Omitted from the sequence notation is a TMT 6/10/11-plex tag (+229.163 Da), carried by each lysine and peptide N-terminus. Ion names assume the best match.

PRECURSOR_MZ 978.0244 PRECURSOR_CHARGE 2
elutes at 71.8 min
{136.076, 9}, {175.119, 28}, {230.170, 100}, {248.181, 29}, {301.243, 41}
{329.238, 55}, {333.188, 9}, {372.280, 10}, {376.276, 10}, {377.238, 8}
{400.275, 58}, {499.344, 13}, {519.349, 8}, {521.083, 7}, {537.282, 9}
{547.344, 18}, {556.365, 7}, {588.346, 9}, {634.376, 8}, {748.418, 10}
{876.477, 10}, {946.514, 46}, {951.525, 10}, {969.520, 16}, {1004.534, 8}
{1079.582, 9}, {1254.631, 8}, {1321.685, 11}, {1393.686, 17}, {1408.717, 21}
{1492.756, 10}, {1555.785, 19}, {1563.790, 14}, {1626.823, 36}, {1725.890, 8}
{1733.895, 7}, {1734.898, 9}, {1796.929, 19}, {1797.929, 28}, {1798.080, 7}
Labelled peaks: 136.076 [immonium Y]; 175.119 [y1]; 230.170 [whole tag]; 301.243 [a1]; 329.238 [b1]; 333.188 [y3]; 372.280 [a2]; 400.275 [b2]; 519.349 [a3]; 547.344 [b3]; 588.346 [y6]; 634.376 [b4]; 748.418 [b5]; 876.477 [b6]; 951.525 [y9]; 969.520 [precursor-NH3 2+]; 1004.534 [b7]; 1079.582 [y10]; 1254.631 [b9]; 1321.685 [y12]; 1408.717 [y13]; 1492.756 [b12-NH3]; 1555.785 [y14]; 1626.823 [y15]
Ranking:
* VAFSNQQSYIAAISAR (prob. 0.99)
Modifications: only the fixed ones
Theoretical neutral mass: 1954.0475 Da
Precursor mass error: -6.8 ppm
Explained intensity: 68%
Order not fixed by the main ion series: S8-Y9, A11-I13, S14-A15

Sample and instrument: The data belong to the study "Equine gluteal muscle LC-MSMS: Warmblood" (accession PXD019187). The sample analysed here came from Equus caballus. Recorded for this sample: strain: Warmblood; material: gluteus medius muscle; mixed groups: myofibrillar myopathy and control horses in one TMT10 set; extract: RIPA buffer protein extract, tryptic peptides. The digesting enzyme was trypsin. Measured on Q Exactive HF.